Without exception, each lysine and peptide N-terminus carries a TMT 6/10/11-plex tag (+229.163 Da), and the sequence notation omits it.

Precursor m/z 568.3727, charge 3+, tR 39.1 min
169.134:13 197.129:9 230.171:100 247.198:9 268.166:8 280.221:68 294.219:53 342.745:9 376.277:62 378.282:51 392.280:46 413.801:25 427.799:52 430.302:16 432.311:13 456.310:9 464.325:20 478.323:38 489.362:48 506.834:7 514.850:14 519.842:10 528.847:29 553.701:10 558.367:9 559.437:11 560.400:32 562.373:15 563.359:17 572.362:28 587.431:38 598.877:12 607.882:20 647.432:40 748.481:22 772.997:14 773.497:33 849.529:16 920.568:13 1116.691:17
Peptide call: KPVATTSALK [0.99]
Mods: only the fixed ones
Monoisotopic mass: 1702.0961 Da
Precursor error: +0.1 ppm
Share of listed intensity explained: 72%
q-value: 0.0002
Observed mass: 1702.096 Da
What each peak is: 376.28 (y1), 489.36 (y2), 560.40 (y3), 647.43 (y4), 748.48 (y5), 849.53 (y6), 920.57 (y7), 1116.69 (y9), 587.43 (b1), 294.22 (b1++), 342.75 (b2++), 392.28 (b3++), 427.80 (b4++), 478.32 (b5++), 528.85 (b6++), 572.36 (b7++), 607.88 (b8++), 519.84 (b6-H2O++), 563.36 (b7-H2O++), 598.88 (b8-H2O++), 559.44 (a1), 562.37 (precursor-H2O+++), 169.13 (internal-PV-CO), 197.13 (internal-PV), 268.17 (internal-PVA), 230.17 (whole tag)

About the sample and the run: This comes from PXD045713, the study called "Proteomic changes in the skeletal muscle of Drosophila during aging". The sample analysed here came from Drosophila melanogaster. The sample: run type: fraction series; strain: w1118; material: thorax (skeletal muscle), male; mixed conditions: age 1 week and 8 weeks; fraction: 11. Peptides were produced with trypsin as the protease. MS2 spectra: HCD, acquired on Orbitrap Fusion.